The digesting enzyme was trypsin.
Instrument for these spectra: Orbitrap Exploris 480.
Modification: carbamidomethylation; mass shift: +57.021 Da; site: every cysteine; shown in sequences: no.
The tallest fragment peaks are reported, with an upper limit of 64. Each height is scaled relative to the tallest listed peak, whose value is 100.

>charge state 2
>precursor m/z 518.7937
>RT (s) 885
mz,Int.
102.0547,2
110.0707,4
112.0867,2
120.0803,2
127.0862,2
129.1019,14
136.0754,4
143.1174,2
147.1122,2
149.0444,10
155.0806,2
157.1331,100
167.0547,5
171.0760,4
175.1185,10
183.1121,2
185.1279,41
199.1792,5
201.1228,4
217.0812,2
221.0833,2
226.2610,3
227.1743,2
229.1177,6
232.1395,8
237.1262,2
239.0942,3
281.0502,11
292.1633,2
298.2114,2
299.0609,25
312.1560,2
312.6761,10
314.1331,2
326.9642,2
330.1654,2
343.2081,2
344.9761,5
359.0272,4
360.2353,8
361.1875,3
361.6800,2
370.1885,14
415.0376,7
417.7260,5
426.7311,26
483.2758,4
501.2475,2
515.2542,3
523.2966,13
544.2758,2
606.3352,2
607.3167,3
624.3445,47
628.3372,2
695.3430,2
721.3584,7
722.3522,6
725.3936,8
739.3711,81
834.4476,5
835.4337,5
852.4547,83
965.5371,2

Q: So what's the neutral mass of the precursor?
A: A neutral mass of 1035.573 Da follows from (m/z − 1.00728) × 2.

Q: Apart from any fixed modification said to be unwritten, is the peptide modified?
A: Nope.

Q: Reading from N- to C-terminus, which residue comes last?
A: Residue: arginine (R).

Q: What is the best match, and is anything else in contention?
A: AIIDTYKGR [99%]

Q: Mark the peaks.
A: 175.1185 [y1 +R]; 232.1395 [y2 +G]; 360.2353 [y3 +K]; 523.2966 [y4 +Y]; 624.3445 [y5 +T]; 312.6761 [y5^2]; 739.3711 [y6 +D]; 370.1885 [y6^2]; 852.4547 [y7 +I]; 426.7311 [y7^2]; 965.5371 [y8 +I]; 483.2758 [y8^2]; 185.1279 [b2 +AI]; 298.2114 [b3 +I]; 343.2081 [y3-NH3]; 606.3352 [y5-H2O]; 607.3167 [y5-NH3]; 721.3584 [y6-H2O]; 361.1875 [y6-H2O^2]; 361.6800 [y6-NH3^2]; 834.4476 [y7-H2O]; 835.4337 [y7-NH3]; 417.7260 [y7-H2O^2]; 157.1331 [a2]; 199.1792 [int. II-CO]; 201.1228 [int. ID-CO]; 217.0812 [int. DT]; 227.1743 [int. II]; 229.1177 [int. ID]; 292.1633 [int. YK]; 312.1560 [int. IDT-H2O]; 330.1654 [int. IDT]; 112.0867 [immonium R-NH3]; 136.0754 [immonium Y]

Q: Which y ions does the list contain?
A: y1, y2, y3, y4, y5, y6, y7 and y8.

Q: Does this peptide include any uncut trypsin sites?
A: 1 altogether: after K7.